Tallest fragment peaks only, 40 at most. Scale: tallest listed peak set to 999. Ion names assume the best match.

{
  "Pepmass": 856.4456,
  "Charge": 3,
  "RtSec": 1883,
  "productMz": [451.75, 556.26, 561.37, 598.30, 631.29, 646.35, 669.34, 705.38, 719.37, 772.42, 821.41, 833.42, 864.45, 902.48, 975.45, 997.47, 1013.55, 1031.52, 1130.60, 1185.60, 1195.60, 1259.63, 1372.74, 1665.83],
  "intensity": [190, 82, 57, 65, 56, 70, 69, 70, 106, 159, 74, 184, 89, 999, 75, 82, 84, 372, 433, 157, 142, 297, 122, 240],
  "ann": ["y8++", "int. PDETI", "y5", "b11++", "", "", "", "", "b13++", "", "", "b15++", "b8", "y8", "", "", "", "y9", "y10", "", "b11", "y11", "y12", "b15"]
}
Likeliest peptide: VVVEHDGKTTELEVEPDETILSK
Estimated probability: 90%
Calculated monoisotopic mass: 2566.3014 Da | Mass error: +5.3 ppm | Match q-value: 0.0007 | Measured neutral mass: 2566.315 Da | Residues whose order the peaks leave open: V1-K8, T9-E11, P16-E18, T19-K23

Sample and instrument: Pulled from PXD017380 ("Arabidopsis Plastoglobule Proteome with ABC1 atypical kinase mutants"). Biological source: Arabidopsis thaliana. The sample: strain: Col-0; time: 2.5 weeks growth; medium: soil, 16 hour photoperiod. The peptides come from proteins digested with trypsin. Spectra from Q Exactive.